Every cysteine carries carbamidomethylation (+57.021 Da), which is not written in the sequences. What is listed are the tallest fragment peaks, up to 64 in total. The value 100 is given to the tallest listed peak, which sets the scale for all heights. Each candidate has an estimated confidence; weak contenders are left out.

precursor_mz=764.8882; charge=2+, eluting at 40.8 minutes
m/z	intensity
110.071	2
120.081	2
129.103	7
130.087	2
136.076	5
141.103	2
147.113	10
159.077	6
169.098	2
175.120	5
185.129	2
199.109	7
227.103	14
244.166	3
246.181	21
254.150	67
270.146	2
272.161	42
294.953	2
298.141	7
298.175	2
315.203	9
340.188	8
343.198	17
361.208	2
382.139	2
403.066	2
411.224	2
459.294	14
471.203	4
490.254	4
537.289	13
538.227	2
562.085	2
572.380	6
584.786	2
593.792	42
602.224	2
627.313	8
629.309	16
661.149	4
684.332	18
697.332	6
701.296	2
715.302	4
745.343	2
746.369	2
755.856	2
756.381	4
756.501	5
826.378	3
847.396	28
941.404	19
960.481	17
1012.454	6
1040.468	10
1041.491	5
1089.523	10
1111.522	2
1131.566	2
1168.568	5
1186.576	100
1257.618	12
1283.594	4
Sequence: ASIAPEIYGHEDVK
Conf.: 99%
Mods: none
Calculated monoisotopic mass: 1527.7569 Da
Error: +3.2 ppm
Intensity explained: 80%
Cleavages seen: 12 of 13
Protein match: DNA replication licensing factor MCM7 (MCM7, P33993)
Taxon: Homo sapiens
Measured neutral mass: 1527.762 Da
Order not shown by the fragments: A1-S2
Labelled peaks: 1186.576 = y10 | 254.150 = b3-H2O | 272.161 = b3 | 593.792 = y10^2 | 847.396 = y7 | 246.181 = y2 | 684.332 = y6 | 343.198 = b4 | 960.481 = y8 | 629.309 = y11^2 | 227.103 = internal-PE | 1257.618 = y11 | 1089.523 = y9 | 147.113 = y1 | 315.203 = a4 | 627.313 = y5 | 340.188 = internal-PEI | 129.103 = y1-H2O | 199.109 = internal-PE-CO | 298.141 = internal-APE | 697.332 = internal-PEIYGH | 159.077 = b2 | 1168.568 = b11 | 136.076 = imm(Y) | 490.254 = y4 | 1283.594 = b12 | 756.381 = precursor-NH3^2 | 244.166 = a3 | 361.208 = y3 | 130.087 = y1-NH3 | 584.786 = b11^2 | 141.103 = internal-AP-CO | 185.129 = internal-IA | 110.071 = imm(H) | 169.098 = internal-AP | 411.224 = internal-IAPE | 382.139 = internal-HED

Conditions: The sample material stems from Homo sapiens. Frag. method: HCD.